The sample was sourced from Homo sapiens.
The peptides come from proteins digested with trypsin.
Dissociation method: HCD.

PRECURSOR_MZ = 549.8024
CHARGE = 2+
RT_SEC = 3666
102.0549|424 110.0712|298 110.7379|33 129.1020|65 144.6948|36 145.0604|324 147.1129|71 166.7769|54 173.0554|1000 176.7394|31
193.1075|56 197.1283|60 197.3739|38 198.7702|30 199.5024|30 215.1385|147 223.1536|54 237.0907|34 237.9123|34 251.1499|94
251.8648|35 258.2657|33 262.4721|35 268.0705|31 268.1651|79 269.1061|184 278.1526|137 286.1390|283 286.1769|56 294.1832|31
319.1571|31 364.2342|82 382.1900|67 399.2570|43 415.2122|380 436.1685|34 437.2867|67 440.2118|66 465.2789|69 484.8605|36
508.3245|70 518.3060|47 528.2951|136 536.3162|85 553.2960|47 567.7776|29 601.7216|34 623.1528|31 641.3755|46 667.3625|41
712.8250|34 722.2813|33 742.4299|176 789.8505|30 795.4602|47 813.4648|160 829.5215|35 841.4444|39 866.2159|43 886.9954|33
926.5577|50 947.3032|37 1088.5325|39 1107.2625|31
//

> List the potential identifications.
1. [Carbamyl]-ELATLLHMK, confident

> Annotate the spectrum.
y1 (147.1129), y2 (278.1526), y3 (415.2122), y4 (528.2951), y5 (641.3755), y6 (742.4299), y7 (813.4648), b1 (173.0554), b2 (286.1390), y1-18 (129.1020), y7-18 (795.4602), b4-18 (440.2118), b5-18 (553.2960), a1 (145.0604), TL-18 internal (197.1283), TL internal (215.1385), LH-28 internal (223.1536), LH internal (251.1499), LAT-18 internal (268.1651), HM internal (269.1061), LAT internal (286.1769), LLH internal (364.2342), LHM internal (382.1900), LATL internal (399.2570), TLLH internal (465.2789), E immonium (102.0549), H immonium (110.0712)

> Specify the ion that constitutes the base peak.
m/z 173.0554 represents b1, namely the first residue (E), charge 1+.

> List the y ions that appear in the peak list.
y1, y2, y3, y4, y5, y6 and y7.